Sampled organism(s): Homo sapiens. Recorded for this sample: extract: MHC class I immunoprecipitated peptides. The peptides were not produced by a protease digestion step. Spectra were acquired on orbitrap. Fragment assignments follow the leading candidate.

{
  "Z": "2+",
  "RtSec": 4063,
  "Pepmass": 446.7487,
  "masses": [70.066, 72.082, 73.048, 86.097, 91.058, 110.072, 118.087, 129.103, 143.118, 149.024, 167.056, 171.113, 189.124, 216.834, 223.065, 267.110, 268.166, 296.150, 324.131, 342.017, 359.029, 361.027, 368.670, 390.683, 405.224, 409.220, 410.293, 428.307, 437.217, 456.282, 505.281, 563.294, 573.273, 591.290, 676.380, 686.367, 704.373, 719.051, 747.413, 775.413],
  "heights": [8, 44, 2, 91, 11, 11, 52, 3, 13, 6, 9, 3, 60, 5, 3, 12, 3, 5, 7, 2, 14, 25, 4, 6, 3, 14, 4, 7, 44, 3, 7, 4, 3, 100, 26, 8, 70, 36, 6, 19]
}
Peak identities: 591.290 = b6+ | 86.097 = imm L/I | 704.373 = b7+ | 189.124 = y2+ | 118.087 = y1+ | 437.217 = b4+ | 72.082 = imm V | 676.380 = a7+ | 775.413 = b8+ | 409.220 = a4+ | 267.110 = b2+ | 110.072 = imm H | 70.066 = imm P | 686.367 = b7-H2O+ | 324.131 = b3+ | 747.413 = a8+ | 296.150 = b6++ | 563.294 = a6+ | 456.282 = y5+ | 171.113 = y2-H2O+ | 268.166 = int GLP
Best match: HEGLPGLAV, probability 99%
Mods: none
Theoretical neutral mass: 891.4814 Da
Explained intensity: 78%
Cleavages seen: 6 of 8
Source protein: Fatty acid synthase (FASN, P49327)
Location: 2050-2058
Observed mass: 891.483 Da
Residues whose order the peaks leave open: H1-E2, P5-G6